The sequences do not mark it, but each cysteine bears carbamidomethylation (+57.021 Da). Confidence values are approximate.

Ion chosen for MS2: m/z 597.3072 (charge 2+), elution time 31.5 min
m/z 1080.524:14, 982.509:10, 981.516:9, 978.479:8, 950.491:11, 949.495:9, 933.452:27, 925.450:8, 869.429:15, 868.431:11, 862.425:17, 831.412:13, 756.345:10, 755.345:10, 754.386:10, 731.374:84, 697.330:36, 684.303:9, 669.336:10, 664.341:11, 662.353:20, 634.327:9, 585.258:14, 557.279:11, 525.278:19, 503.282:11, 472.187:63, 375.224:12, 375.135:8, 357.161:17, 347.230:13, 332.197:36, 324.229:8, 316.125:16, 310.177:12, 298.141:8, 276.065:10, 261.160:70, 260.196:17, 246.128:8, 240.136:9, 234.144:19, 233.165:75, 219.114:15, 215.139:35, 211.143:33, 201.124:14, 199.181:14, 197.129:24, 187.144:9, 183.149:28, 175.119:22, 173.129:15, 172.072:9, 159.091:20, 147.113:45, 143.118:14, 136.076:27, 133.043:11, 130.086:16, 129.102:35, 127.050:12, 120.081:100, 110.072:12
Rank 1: IFAMPMQDIK
Conf.: 0.99
Runners-up: -
Mods: none
Molecular formula: C54H88N12O14S2
Calculated mass: 1192.5984 Da
Error: +1.2 ppm
Explained intensity: 49%
Protein match: Melanoma antigen preferentially expressed in tumors (PRAME, P78395)
Order not shown by the fragments: none
Peak annotations: 120.081 = immonium F; 129.102 = y1-H2O; 130.086 = y1-NH3; 147.113 = y1; 219.114 = internal FA; 233.165 = a2; 260.196 = y2; 261.160 = b2; 332.197 = b3; 357.161 = internal PMQ; 375.135 = internal MQD; 375.224 = y3; 472.187 = internal PMQD; 503.282 = y4; 634.327 = y5; 731.374 = y6; 933.452 = y8; 1080.524 = y9

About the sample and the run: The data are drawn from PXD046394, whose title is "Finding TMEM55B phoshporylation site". The biological source of the sample is Homo sapiens. For digestion, trypsin was used. How were the spectra acquired? On Orbitrap Fusion Lumos, using HCD.